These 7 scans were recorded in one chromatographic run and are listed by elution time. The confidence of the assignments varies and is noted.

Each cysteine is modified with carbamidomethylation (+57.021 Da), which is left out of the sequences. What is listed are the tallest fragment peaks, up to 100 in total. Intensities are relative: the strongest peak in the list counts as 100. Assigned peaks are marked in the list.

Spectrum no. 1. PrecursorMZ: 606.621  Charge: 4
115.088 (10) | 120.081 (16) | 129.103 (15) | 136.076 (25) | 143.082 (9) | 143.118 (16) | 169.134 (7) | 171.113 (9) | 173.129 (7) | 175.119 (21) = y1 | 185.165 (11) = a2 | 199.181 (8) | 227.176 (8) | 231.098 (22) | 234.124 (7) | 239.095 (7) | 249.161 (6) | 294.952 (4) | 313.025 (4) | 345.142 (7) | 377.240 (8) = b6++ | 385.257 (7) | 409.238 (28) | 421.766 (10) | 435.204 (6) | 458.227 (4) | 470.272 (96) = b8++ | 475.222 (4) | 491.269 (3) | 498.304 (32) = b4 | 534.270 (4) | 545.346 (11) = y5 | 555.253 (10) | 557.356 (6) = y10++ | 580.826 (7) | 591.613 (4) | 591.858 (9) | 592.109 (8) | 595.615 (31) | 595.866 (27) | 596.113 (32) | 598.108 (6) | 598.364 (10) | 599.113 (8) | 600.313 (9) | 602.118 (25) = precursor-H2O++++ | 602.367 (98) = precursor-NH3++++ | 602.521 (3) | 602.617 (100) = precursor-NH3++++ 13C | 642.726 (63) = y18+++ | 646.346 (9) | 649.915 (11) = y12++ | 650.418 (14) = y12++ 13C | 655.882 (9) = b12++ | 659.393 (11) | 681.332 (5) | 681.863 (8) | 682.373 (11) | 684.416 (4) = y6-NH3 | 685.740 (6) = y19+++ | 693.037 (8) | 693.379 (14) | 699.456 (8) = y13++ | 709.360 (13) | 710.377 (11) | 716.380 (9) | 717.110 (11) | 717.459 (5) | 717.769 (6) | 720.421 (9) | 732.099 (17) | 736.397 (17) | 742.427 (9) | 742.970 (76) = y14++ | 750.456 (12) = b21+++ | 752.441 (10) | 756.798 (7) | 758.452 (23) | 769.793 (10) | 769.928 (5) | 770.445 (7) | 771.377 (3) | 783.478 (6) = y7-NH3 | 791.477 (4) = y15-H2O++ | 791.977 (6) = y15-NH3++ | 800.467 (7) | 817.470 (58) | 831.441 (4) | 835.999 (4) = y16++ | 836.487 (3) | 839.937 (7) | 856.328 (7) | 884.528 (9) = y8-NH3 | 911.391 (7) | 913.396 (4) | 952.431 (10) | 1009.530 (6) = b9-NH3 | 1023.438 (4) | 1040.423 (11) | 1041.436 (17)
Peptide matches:
- VIREVRADSVGKLVTVRGIVTR | 90%
Modifications: none; Precursor neutral mass: 2422.455 Da; Residues whose order the peaks leave open: V1-R3, V5-R6, A7-D8, G11-K12, L13-R17, G18-T21

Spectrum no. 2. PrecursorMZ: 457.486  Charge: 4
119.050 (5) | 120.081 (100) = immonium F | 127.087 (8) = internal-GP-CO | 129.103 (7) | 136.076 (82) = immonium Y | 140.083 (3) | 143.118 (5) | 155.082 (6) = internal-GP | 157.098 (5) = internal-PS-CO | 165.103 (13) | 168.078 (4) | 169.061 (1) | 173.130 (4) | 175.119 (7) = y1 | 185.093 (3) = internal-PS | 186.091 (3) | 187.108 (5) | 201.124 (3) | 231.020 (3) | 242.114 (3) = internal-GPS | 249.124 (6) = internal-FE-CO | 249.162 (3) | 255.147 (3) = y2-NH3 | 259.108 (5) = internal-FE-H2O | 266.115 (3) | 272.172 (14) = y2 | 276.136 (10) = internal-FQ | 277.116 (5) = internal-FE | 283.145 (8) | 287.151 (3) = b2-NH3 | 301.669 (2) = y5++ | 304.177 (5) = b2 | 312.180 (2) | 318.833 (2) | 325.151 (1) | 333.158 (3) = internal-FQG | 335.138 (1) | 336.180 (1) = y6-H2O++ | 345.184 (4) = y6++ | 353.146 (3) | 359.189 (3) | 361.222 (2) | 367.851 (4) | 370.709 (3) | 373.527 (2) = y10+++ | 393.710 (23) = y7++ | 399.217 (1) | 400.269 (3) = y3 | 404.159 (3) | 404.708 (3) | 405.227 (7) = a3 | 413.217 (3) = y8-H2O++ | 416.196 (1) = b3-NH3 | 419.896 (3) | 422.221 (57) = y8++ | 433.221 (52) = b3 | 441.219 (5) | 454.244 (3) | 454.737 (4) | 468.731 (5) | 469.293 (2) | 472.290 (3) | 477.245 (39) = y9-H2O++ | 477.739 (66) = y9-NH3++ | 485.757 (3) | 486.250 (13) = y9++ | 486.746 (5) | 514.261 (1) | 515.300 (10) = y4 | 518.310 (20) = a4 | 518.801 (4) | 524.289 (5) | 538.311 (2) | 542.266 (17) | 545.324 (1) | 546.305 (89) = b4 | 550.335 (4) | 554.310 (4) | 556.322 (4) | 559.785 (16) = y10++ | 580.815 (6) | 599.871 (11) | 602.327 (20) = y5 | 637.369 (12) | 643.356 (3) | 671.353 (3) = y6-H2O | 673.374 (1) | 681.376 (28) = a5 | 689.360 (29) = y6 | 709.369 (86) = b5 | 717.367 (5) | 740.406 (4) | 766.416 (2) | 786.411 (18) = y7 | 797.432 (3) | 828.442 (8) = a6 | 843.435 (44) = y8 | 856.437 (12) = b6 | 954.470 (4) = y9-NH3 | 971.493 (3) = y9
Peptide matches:
- RFELYFQGPSSN(deam)KPR | 99%
Modifications: deamidation on N12; Precursor neutral mass: 1825.915 Da; Residues whose order the peaks leave open: R1-F2

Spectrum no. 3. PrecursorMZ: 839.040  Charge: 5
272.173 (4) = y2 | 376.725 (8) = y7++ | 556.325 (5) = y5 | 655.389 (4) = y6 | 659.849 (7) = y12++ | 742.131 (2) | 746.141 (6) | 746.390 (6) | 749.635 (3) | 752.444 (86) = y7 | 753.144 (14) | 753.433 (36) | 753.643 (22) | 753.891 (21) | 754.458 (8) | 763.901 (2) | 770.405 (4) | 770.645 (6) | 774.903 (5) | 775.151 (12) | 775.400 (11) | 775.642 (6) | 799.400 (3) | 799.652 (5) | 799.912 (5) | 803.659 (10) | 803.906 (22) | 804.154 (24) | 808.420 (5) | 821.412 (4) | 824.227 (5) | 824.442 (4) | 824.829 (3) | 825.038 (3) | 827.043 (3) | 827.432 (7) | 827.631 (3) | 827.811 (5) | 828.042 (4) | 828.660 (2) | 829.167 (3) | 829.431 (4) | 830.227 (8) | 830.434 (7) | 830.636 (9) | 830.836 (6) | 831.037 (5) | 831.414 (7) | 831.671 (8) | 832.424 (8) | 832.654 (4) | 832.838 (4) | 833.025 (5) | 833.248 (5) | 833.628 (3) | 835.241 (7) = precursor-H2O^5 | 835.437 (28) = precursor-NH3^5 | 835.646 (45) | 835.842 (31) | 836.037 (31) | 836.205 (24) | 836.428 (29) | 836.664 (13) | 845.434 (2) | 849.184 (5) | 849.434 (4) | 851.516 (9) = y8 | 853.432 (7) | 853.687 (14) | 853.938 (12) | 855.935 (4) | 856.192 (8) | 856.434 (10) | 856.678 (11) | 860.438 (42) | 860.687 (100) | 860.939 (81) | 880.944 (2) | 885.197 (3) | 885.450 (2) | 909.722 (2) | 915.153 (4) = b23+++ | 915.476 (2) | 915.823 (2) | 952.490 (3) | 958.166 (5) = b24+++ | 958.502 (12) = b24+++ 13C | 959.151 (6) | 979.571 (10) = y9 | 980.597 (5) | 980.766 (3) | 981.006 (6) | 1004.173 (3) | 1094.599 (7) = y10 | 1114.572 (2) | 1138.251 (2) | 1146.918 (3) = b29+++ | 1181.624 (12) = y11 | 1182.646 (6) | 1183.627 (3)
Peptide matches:
- SGGRLYLQTRGSRFIKFQEMKMQEHSDQVPVGNIPR picked at isotope +1 | 90%
Modifications: none; Precursor neutral mass: 4190.164 Da (M+1 peak); Residues whose order the peaks leave open: S1-Q23, G32-I34, P35-R36

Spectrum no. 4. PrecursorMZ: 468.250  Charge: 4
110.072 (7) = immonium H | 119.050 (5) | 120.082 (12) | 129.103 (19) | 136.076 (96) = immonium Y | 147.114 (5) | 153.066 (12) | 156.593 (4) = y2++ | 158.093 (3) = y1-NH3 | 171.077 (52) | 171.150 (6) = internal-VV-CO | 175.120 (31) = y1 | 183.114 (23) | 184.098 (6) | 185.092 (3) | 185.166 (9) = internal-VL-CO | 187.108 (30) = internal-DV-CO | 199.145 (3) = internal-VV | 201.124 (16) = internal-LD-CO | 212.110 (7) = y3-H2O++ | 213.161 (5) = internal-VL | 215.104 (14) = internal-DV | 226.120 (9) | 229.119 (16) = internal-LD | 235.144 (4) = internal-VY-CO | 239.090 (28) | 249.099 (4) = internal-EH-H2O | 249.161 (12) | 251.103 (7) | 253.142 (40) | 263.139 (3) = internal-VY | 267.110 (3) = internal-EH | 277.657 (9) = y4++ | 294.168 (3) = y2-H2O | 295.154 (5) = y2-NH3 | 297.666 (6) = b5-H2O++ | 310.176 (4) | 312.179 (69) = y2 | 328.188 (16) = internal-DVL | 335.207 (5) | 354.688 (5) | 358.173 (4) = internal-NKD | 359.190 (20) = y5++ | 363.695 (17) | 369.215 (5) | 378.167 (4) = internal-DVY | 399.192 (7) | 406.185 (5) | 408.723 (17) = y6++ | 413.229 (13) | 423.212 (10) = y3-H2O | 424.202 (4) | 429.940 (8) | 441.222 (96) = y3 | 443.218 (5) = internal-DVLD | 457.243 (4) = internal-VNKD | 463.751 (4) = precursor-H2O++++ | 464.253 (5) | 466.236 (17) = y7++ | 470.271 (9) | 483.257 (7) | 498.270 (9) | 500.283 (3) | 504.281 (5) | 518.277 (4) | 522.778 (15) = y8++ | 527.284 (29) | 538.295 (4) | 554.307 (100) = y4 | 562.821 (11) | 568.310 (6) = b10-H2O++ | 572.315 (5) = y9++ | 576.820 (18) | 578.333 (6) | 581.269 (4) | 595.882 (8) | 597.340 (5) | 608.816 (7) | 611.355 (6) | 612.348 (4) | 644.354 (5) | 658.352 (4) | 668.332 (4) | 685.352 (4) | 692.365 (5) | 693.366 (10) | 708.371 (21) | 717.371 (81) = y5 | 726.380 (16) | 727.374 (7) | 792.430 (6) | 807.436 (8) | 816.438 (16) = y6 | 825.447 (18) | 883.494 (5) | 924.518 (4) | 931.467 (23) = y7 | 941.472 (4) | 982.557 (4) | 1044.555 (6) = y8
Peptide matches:
- (ac)-EVVNKDVLDVYIEHR | 90%
- EVVNK(ac)DVLDVYIEHR | 5%
These differ only in where the modification sits.
Modifications: acetylation on the N-terminus; Precursor neutral mass: 1868.971 Da; Residues whose order the peaks leave open: E1-D6

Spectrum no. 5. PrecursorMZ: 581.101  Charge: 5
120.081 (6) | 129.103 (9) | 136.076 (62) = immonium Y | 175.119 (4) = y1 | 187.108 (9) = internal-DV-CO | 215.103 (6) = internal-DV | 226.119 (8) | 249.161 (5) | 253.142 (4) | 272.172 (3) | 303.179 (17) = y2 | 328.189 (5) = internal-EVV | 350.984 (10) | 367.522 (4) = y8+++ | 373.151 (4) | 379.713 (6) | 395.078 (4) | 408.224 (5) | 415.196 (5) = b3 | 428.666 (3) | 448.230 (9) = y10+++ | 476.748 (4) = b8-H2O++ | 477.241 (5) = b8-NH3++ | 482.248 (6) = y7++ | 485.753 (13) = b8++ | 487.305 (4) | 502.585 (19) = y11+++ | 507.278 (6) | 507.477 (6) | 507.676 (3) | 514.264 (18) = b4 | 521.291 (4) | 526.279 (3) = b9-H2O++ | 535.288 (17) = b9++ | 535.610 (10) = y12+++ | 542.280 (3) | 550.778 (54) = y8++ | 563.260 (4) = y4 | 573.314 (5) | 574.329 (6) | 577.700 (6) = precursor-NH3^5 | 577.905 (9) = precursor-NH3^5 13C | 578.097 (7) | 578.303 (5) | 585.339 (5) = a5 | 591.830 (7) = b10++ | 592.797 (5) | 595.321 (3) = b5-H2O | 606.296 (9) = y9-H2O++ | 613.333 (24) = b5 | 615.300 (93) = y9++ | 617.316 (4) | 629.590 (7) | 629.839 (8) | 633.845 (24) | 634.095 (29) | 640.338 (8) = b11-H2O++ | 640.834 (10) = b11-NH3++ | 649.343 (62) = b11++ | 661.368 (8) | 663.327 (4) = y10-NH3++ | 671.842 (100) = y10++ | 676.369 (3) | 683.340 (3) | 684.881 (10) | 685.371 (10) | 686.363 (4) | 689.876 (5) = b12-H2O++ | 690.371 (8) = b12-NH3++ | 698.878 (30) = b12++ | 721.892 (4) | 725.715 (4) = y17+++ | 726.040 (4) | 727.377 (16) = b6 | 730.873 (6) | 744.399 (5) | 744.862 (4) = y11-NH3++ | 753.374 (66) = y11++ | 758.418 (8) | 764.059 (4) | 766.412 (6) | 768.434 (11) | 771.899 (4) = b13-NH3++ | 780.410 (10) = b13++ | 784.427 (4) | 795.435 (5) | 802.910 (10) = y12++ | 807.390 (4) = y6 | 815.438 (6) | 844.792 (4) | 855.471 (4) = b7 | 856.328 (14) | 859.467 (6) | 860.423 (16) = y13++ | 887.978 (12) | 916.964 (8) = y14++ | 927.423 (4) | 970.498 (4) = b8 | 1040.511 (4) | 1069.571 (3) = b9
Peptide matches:
- EREVVNKDVLDVYIEHRLMMEQR | 99%
Modifications: none; Precursor neutral mass: 2900.469 Da; Residues whose order the peaks leave open: E1-E3, L18-M19, M20-E21

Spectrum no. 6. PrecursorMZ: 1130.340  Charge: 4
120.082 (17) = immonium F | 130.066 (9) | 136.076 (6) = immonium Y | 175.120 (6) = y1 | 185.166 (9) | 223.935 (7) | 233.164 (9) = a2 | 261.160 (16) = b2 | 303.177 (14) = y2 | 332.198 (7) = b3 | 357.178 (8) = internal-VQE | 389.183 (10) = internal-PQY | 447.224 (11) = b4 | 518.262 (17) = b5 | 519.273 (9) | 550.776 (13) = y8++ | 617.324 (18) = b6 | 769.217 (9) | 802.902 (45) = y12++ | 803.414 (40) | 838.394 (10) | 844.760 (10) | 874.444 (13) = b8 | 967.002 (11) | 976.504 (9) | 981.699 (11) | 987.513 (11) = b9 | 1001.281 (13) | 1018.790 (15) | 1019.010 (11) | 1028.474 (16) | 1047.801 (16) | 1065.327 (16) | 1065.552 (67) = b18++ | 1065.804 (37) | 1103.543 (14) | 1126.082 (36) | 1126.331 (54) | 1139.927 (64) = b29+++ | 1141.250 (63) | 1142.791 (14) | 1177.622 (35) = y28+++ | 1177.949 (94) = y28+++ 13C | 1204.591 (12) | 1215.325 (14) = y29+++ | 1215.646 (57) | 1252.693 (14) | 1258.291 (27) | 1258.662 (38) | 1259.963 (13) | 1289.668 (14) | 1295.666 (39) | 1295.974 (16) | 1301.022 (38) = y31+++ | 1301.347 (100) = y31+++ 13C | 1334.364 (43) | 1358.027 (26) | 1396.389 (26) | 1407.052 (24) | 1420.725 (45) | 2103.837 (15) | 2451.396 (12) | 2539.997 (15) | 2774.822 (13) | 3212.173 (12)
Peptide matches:
- LFADAVQELLPQYKEREVVNKDVLDVYIEHRLMMEQR picked at isotope +1 | 60%
- LFADAVQELLPQYKEREVVN(deam)KDVLDVYIEHRLMMEQR | 20%
- LFADAVQELLPQ(deam)YKEREVVNKDVLDVYIEHRLMMEQR | 10%
Precursor neutral mass: 4517.331 Da (M+1 peak)

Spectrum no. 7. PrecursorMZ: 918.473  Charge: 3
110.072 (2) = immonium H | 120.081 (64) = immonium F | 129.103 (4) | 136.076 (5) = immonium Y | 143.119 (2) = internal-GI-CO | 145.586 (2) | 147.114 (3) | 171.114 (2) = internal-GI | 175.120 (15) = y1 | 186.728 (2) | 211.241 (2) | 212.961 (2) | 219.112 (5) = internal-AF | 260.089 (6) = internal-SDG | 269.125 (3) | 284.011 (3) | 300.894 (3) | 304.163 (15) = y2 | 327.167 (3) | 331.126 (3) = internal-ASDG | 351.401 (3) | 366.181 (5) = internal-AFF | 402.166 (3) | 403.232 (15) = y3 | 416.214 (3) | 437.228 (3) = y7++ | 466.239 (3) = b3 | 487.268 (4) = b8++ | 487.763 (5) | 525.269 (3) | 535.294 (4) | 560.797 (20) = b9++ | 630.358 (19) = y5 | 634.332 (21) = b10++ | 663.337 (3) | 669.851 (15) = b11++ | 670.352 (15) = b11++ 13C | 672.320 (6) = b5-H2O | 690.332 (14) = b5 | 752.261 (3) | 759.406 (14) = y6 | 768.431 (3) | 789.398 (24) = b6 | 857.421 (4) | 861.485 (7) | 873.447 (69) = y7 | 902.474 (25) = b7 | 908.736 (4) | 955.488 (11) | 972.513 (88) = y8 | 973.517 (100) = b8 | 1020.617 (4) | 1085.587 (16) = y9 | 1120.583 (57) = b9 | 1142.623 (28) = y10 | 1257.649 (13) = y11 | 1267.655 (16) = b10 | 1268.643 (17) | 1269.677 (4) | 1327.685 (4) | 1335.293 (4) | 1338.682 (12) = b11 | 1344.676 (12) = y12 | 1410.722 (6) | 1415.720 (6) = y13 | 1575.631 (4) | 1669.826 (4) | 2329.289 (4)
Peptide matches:
- (ac)-YFISHVLAFFAASDGIVNENLVER | 99%
Modifications: acetylation on the N-terminus; Precursor neutral mass: 2752.397 Da; Residues whose order the peaks leave open: Y1-I3, S4-H5, N20-L21

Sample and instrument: This sample is of Homo sapiens origin. Digestion of the proteins employed trypsin. MS/MS fragmentation: HCD.